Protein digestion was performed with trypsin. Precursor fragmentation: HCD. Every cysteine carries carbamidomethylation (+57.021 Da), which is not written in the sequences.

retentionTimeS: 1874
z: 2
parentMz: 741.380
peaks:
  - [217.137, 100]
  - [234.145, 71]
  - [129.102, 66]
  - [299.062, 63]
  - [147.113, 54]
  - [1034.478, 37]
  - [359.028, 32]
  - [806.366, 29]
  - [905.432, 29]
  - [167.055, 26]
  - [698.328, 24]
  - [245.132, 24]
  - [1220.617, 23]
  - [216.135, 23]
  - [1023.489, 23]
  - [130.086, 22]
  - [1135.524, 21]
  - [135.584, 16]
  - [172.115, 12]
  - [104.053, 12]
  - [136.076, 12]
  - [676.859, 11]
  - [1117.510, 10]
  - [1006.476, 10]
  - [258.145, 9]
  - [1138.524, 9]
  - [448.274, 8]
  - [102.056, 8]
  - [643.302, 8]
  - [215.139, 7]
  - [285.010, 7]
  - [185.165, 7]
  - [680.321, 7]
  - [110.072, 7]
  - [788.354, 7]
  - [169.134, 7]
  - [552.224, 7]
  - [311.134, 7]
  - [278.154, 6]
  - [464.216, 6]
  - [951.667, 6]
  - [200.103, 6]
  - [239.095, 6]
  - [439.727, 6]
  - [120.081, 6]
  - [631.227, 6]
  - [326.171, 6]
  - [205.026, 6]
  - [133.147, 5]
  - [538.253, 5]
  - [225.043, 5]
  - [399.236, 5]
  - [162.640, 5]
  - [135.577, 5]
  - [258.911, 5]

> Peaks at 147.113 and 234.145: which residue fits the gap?
With a residue mass of 87.032, serine (S) matches the gap of 87.032.

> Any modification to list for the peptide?
No modification to report.

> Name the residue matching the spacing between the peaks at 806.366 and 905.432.
Between the peaks lies a gap of 99.066, matching valine (V), for which the residue mass is 99.068.

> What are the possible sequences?
EIRDEYVETLSK
Probability: 0.99

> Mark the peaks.
102.056 is a1; 129.102 is y1-H2O; 130.086 is y1-NH3; 136.076 is immonium Y; 147.113 is y1; 215.139 is a2; 216.135 is y2-H2O; 234.145 is y2; 399.236 is b3; 448.274 is y4; 643.302 is b5; 676.859 is y11++; 788.354 is b6-H2O; 806.366 is b6; 905.432 is b7; 1006.476 is a8; 1034.478 is b8; 1117.510 is b9-H2O; 1135.524 is b9

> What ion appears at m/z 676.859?
mz=676.859; ion=y11++; description=the last 11 residues (IRDEYVETLSK), charge 2+